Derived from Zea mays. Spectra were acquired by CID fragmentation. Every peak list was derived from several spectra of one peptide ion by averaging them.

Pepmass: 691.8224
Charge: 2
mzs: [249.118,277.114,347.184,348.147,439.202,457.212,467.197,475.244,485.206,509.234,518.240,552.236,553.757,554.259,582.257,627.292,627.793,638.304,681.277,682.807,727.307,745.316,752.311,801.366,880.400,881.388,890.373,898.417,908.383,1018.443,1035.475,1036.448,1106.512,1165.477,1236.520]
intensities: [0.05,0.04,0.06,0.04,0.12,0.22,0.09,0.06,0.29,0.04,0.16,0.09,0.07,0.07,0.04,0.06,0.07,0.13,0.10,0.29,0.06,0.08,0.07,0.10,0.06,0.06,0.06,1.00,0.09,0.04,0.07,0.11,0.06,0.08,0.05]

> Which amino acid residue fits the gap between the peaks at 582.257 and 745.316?
That is a gap of 163.059, so it matches tyrosine (Y) (residue mass 163.063).

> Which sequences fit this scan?
EFAHPYYQEAK
Est. probability: 99%
Not ruled out: none in contention

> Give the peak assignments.
y3 347.184, y4 475.244, y5 638.304, y6 801.366, y7 898.417, y8 1035.475, y8(2+) 518.240, y9 1106.512, y9(2+) 553.757, y10(2+) 627.292, b2 277.114, b3 348.147, b4 485.206, b5 582.257, b6 745.316, b7 908.383, b9 1165.477, b10 1236.520, y7-H2O 880.400, y7-NH3 881.388, y8-H2O(2+) 509.234, b4-H2O 467.197, b6-H2O 727.307, b7-H2O 890.373, a2 249.118, a4 457.212, a5 554.259, prec-H2O(2+) 682.807, int. PYYQ 552.236, int. PYYQE 681.277, int. PYYQEA 752.311, y10(2+) iso1 627.793

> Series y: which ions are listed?
y3, y4, y5, y6, y7, y8, y9 and y10.

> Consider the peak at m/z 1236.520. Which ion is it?
The annotation at m/z 1236.520 is b10, which stands for the first 10 residues (EFAHPYYQEA), charge 1+.

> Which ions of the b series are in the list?
b2, b3, b4, b5, b6, b7, b9 and b10.

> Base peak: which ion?
The peak at m/z 898.417 is the ion y7, which here means the last 7 residues (PYYQEAK), charge 1+.